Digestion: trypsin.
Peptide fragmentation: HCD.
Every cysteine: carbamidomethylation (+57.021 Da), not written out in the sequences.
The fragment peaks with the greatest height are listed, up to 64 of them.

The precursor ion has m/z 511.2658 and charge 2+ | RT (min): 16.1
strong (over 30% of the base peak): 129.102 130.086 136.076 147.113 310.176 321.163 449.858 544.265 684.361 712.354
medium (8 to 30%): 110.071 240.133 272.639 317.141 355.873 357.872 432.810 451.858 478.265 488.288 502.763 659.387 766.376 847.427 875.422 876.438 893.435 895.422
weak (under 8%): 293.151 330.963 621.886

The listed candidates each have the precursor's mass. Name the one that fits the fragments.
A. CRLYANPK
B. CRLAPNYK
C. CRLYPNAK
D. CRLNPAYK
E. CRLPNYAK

Result: D, CRLNPAYK. b and y ions that find a matching peak: 3 for A, 5 for B, 3 for C, 9 for D and 4 for E.

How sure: 0.98
Fragment annotation:
* 129.102 = y_1-H2O
* 130.086 = y_1-NH3
* 136.076 = immonium Y
* 147.113 = y_1
* 272.639 = b_4^2
* 293.151 = y_2-NH3
* 310.176 = y_2
* 317.141 = b_2
* 321.163 = b_5^2
* 478.265 = y_4
* 544.265 = b_4
* 684.361 = a_6
* 712.354 = b_6
* 847.427 = a_7
* 875.422 = b_7